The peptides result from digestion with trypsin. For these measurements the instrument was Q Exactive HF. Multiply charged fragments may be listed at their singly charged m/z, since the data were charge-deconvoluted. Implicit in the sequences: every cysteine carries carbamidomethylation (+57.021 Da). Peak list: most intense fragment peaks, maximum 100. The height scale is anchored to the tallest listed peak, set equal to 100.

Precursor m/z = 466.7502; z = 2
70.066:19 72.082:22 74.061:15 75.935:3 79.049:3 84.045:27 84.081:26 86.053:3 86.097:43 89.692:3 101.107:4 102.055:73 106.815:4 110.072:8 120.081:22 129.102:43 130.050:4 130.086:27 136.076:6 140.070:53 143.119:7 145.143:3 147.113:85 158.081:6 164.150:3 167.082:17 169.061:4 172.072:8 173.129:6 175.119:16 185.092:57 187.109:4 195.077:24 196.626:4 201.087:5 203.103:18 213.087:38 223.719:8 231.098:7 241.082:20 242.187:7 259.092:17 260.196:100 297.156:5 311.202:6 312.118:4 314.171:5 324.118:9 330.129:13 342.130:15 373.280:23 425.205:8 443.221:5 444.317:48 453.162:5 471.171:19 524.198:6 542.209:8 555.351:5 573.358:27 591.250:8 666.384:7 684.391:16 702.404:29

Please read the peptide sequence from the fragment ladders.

The uncharged mass of the precursor at m/z 466.7502 (2+) is 931.486 Da.

y series from the C-terminal end, starting value H2O + H+ (19.018):
y1 147.113: +128.095 = K
y2 260.196: +113.083 = L/I
y3 373.280: +113.084 = L/I
y4 444.317: +71.037 = A
y5 573.358: +129.041 = E
y6 702.404: +129.046 = E
Difference between MH+ and the last y ion: 230.09 = a gap that fits E + T, or M + V (order open)

These steps get as far as {230.09}EEALLK, leaving the gaps open. I and L are not distinguished.

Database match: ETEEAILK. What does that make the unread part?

Gap 230.09 -> ET (230.090)
Its calculated mass is 931.486 Da, and the precursor gives 931.486.

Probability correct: 99%
Fragment ions: {"147.113": "y1", "260.196": "y2", "373.280": "y3", "444.317": "y4", "573.358": "y5", "702.404": "y6", "231.098": "b2", "129.102": "y1-H2O", "130.086": "y1-NH3", "242.187": "y2-H2O", "555.351": "y5-H2O", "684.391": "y6-H2O", "213.087": "b2-H2O", "342.130": "b3-H2O", "471.171": "b4-H2O", "542.209": "b5-H2O", "102.055": "a1", "203.103": "a2", "201.087": "EA internal", "241.082": "EE-H2O internal", "259.092": "EE internal", "312.118": "EEA-H2O internal", "314.171": "EAI internal", "330.129": "EEA internal", "74.061": "immonium T", "84.045": "immonium E-H2O", "84.081": "immonium K-NH3", "86.097": "immonium L/I", "101.107": "immonium K"}